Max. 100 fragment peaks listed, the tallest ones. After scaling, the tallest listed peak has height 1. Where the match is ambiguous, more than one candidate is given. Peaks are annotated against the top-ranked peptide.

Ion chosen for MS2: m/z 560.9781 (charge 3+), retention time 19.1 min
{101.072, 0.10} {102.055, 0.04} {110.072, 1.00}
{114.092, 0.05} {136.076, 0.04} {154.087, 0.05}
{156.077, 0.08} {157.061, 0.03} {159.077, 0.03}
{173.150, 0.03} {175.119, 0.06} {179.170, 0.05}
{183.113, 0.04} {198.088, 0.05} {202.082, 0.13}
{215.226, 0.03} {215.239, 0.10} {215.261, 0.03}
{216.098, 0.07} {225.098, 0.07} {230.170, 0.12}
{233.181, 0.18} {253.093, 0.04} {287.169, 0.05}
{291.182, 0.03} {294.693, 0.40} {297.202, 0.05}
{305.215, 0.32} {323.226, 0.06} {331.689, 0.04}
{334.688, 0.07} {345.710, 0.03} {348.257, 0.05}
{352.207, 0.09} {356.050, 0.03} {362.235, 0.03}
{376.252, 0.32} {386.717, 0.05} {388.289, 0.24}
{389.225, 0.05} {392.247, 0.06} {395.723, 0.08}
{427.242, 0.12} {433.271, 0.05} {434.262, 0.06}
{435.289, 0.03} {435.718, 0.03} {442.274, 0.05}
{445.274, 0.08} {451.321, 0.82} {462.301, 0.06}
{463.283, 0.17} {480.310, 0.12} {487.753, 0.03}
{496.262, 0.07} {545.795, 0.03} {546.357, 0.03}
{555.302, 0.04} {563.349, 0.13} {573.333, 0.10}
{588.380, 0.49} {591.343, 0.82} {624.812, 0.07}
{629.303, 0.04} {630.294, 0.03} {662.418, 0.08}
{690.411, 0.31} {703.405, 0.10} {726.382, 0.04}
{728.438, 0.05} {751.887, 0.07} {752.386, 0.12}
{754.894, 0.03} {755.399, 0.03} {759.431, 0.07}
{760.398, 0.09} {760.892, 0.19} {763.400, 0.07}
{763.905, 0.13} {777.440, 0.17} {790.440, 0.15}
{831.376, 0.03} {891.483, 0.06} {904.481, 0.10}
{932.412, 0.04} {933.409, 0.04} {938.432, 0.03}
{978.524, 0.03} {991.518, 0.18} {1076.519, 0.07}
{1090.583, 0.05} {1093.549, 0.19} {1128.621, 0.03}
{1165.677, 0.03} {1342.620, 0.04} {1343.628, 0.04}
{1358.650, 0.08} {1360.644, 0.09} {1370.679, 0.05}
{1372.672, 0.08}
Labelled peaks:
ion	m/z
y1+	451.32
y2+	588.38
y2++	294.69
y3+	703.41
y3++	352.21
y4+	790.44
y4++	395.72
y5+	904.48
y6+	991.52
y6++	496.26
y7+	1090.58
y7++	545.80
b1+	376.25
b2+	463.28
b3+	591.34
b4+	690.41
b5+	777.44
b6+	891.48
b7+	978.52
b8+	1093.55
y4-H2O++	386.72
b2-H2O+	445.27
b3-H2O+	573.33
b5-H2O+	759.43
b8-NH3+	1076.52
a1+	348.26
a2+	435.29
a3+	563.35
a4+	662.42
parent-NH3+++	555.30
internal SQ-H2O	198.09
internal SN	202.08
internal SQ	216.10
internal DH-CO	225.10
internal DH	253.09
Imm-Q	101.07
Imm-H	110.07
cleaved tag	305.22
Best match: (+304.21)-ASQVSNSDHK(+304.21) (99%)
Modified residues: a TMTpro tag on the N-terminus and a TMTpro tag on K10 | Elemental formula: C58[13C]14H119N17[15N]4O24 | Calculated mass: 1679.9088 Da | From protein: N-terminal kinase-like protein (SCYL1, Q96KG9) | Position in protein: 675-684 | Species: Homo sapiens | Order not shown by the fragments: none

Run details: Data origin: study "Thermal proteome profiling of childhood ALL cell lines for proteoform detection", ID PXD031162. Biological source: Homo sapiens. Thermal proteome profiling of 20 childhood B cell precursor acute lymphoblastic leukemia cell lines was used to detect functional proteoform groups from peptide melting curves and to link proteoform thermal stability to drug sensitivity. Each TMTpro 16-plex set combines eight heating temperatures (41–63 °C) of two cell lines and was deeply fractionated by HiRIEF before LC-MS/MS. Sample conditions: material: cells; health: childhood B cell precursor acute lymphoblastic leukemia; extract: soluble protein after heat treatment; fraction: 55. Proteins were digested with trypsin. Which instrument and fragmentation? Q Exactive HF and HCD.